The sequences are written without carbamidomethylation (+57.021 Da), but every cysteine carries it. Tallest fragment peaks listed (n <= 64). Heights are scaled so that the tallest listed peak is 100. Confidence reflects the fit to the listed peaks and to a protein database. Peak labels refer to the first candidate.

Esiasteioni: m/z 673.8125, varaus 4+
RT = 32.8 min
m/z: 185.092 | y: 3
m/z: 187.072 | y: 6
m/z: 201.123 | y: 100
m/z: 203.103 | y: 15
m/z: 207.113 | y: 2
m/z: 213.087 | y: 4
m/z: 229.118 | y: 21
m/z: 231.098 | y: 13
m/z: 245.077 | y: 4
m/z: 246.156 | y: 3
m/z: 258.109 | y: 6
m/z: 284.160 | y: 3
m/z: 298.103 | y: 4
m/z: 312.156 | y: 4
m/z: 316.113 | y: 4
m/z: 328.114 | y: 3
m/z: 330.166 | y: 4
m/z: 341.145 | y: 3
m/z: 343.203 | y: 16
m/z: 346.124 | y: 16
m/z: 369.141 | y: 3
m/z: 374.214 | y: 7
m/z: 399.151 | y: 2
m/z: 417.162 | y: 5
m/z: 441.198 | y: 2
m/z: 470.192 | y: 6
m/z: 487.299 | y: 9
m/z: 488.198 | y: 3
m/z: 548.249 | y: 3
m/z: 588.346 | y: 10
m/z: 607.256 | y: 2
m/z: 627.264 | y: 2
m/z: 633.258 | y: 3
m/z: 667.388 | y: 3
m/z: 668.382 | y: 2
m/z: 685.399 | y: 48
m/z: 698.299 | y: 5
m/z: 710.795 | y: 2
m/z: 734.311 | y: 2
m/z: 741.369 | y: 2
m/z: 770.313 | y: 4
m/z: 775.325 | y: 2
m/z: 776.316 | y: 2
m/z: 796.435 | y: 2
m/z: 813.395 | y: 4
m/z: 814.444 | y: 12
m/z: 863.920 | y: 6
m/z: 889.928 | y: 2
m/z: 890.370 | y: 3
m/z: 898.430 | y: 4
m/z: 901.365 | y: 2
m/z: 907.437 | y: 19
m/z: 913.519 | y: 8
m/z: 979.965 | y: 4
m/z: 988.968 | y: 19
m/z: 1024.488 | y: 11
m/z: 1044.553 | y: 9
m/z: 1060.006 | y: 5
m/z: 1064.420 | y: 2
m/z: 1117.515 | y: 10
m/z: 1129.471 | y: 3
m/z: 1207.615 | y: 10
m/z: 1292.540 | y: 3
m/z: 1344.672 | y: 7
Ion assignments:
- 187.072: int DA
- 201.123: a_2+
- 203.103: int TE-CO
- 213.087: int TE-H2O
- 229.118: b_2+
- 231.098: int TE
- 245.077: int ED
- 246.156: y_2+
- 258.109: int DAA
- 298.103: int EDA-H2O
- 312.156: b_3-H2O+
- 316.113: int EDA
- 328.114: int TED-H2O
- 330.166: b_3+
- 343.203: y_6++
- 346.124: int TED
- 374.214: y_3+
- 417.162: int TEDA
- 441.198: b_4-H2O+
- 487.299: y_4+
- 588.346: y_5+
- 627.264: b_6-H2O+
- 667.388: y_6-H2O+
- 685.399: y_6+
- 698.299: b_7-H2O+
- 734.311: b_14-H2O++
- 741.369: y_12++
- 796.435: y_7-H2O+
- 813.395: y_14++
- 814.444: y_7+
- 863.920: y_15++
- 890.370: b_16++
- 898.430: y_16-H2O++
- 907.437: y_16++
- 979.965: y_17-H2O++
- 988.968: y_17++
- 1024.488: y_18++
- 1044.553: y_9+
- 1060.006: y_19++
- 1117.515: y_20++
- 1207.615: y_10+
- 1344.672: y_11+
Matches: {"DLTEDAAYSTSGHHYMVEPTLQAR": "99%"}
Modified residues: none
Elemental formula: C115H174N32O41S
Monoisotopic mass: 2691.2235 Da
Precursor error: -1.0 ppm
Bonds covered: 20 of 23
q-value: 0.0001
Source protein: Alginate export domain-containing protein (MXAN_3830, Q1D5R1)
Position in protein: 161-184
Measured neutral mass: 2691.221 Da
Order taken from the database: D1-L2, S11-G12, A23-R24

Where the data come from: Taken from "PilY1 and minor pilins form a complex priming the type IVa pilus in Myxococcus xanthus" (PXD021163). The sample under study is from Myxococcus xanthus DK 1622. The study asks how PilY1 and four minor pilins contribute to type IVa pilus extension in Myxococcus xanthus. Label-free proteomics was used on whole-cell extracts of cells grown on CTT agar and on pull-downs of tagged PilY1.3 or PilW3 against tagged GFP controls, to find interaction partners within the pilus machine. Experimental condition: strain: DK1622 derivative. Digestion protease: trypsin. Data were collected on Q Exactive.